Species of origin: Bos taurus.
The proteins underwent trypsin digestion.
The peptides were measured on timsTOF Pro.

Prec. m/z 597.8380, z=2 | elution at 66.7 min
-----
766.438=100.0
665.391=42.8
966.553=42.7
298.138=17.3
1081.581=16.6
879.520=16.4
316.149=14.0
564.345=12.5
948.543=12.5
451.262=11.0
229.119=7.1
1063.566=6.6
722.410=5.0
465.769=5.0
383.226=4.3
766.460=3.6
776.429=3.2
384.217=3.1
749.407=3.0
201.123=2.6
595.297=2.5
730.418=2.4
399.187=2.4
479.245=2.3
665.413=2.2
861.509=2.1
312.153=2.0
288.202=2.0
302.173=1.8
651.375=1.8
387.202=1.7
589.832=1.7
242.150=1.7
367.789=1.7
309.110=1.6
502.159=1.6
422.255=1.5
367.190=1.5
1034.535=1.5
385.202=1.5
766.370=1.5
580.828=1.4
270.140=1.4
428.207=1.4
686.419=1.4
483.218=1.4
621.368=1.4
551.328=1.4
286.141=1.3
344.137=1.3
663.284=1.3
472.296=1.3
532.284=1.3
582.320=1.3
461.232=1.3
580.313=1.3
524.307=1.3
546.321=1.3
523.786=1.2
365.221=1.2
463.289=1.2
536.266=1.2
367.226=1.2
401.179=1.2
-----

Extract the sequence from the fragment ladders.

Precursor m/z 597.8380 at 2+ works out to 1193.661 Da neutral mass.

Beginning at water plus a proton (19.018), read the y ions from the C-terminus:
y2 288.202: +269.184 = a gap consistent with L/I + R
y3 451.262: +163.060 = Y
y4 564.345: +113.083 = L/I
y5 665.391: +101.046 = T
y6 766.438: +101.047 = T
y7 879.520: +113.082 = L/I
y8 966.553: +87.033 = S
y9 1081.581: +115.028 = D
From the final y ion to the full peptide (MH+): 113.09 = L/I

With a proton (1.007) as the starting point, the b ladder from the N-terminus reads:
b2 229.119: +228.112 = a gap consistent with D + L/I, or E + V, or M + P
b3 316.149: +87.030 = S

What the steps support is LDSLTTLY[269.184]; they leave the rest open. Leu and Ile weigh the same, so both are written L.

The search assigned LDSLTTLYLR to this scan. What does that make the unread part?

The gap of 269.184 is LR, calculated 269.185.
Whole peptide: calculated 1193.666 Da, measured 1193.661.

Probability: 99%
Labelled peaks: y2 = 288.202, y3 = 451.262, y4 = 564.345, y5 = 665.391, y6 = 766.438, y7 = 879.520, y8 = 966.553, y9 = 1081.581, b2 = 229.119, b3 = 316.149, y6-NH3 = 749.407, y7-H2O = 861.509, y8-H2O = 948.543, y9-H2O = 1063.566, y9-H2O^2 = 532.284, b3-H2O = 298.138, a2 = 201.123, TTLY internal = 479.245